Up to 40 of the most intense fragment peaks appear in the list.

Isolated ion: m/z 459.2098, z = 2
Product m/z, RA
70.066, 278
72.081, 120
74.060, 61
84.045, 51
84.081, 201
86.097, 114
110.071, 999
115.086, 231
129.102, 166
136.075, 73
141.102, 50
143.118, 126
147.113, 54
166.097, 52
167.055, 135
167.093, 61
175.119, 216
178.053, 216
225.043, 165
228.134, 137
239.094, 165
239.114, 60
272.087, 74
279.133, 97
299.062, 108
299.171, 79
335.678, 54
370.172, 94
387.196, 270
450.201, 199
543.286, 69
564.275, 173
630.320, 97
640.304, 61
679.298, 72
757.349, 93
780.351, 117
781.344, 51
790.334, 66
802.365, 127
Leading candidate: HTDERPY
Estimated confidence: 70%
Other contenders: something else (prob. 30%)
Observed mass: 916.405 Da
Assignments: [(70.066, "immonium P"), (74.060, "immonium T"), (84.045, "immonium E-18"), (110.071, "immonium H"), (136.075, "immonium Y"), (239.114, "b2"), (279.133, "y2"), (450.201, "prec-18^2+"), (564.275, "y4"), (679.298, "y5"), (780.351, "y6")]

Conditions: The material is from Homo sapiens. Recorded for this sample: strain: HepG2; material: cell lysate; genotype: stable expression of FLAG-tagged CAD; treatment: pull-down with bait FLAG-CAD; extract: anti-FLAG M2 affinity purification, on-bead tryptic digest. The digesting enzyme was trypsin. The instrument was Q Exactive, and the fragmentation method was HCD.